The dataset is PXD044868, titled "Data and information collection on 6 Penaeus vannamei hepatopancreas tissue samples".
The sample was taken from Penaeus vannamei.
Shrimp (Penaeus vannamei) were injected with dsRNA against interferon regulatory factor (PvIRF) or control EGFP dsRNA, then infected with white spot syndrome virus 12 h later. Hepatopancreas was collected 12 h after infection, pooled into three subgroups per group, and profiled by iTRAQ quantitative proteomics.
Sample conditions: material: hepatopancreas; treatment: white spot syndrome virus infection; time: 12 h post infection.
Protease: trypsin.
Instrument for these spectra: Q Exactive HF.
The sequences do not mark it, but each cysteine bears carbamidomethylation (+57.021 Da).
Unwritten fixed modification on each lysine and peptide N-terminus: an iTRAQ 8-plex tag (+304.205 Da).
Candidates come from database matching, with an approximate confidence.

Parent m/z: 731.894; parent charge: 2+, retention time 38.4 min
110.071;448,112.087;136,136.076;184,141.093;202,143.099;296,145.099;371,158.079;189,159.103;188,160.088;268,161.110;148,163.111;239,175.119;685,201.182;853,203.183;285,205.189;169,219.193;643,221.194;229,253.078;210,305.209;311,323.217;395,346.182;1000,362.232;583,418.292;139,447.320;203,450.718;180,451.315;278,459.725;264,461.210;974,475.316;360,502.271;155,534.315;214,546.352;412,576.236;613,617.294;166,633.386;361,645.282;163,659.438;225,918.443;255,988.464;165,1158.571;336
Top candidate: GIAILDN(deam)DGNR
How sure: near certain, 99%
Close rivals: none
Chemical formula: C54[13C]7H103N18[15N]O22
Bonds covered: 8 of 10
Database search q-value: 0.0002
From protein: Coatomer subunit zeta (C7M84_009459, A0A423T6N4)
Position in protein: 14-24
Precursor neutral mass: 1461.773 Da
Matched peaks: 175.119 -> y1 | 346.182 -> y3 | 461.210 -> y4 | 576.236 -> y5 | 988.464 -> y9 | 362.232 -> b1 | 475.316 -> b2 | 546.352 -> b3 | 659.438 -> b4 | 447.320 -> a2 | 112.087 -> immonium R-NH3 | 305.209 -> intact tag